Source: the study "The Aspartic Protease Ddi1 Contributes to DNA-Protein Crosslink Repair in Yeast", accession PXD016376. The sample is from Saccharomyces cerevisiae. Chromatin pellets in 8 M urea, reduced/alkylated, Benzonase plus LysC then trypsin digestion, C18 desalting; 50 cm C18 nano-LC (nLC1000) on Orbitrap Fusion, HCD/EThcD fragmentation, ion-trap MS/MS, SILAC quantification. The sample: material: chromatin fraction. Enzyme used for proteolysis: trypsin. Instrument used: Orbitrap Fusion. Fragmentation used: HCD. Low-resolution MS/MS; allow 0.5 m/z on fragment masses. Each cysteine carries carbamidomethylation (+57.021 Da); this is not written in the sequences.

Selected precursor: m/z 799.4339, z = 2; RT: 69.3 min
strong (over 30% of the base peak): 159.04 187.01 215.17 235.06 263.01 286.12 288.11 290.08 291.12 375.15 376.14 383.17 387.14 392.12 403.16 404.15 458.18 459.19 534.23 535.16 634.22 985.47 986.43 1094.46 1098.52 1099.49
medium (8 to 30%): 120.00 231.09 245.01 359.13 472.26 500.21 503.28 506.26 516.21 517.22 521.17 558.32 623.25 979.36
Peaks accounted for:
159.04 b2
286.12 y2
288.11 b3
359.13 a4
387.14 b4
472.26 a5
500.21 b5
623.25 y5-NH3
985.47 y8
986.43 y8 isotope
1098.52 y9
1099.49 y9 isotope
Candidates: {"TGEVLLDETLQLMK(+8.01)": "fairly high, 85%"}
PTMs: a heavy SILAC label on K14 | Chemical formula: C63[13C]6H120N14[15N]2O24S | Intensity explained: 32% | Bonds covered: 6 of 13 | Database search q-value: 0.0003 | From protein: Vacuolar protein sorting-associated protein 74 (VPS74, Q06385) | Taxon: Saccharomyces cerevisiae | Precursor neutral mass: 1596.853 Da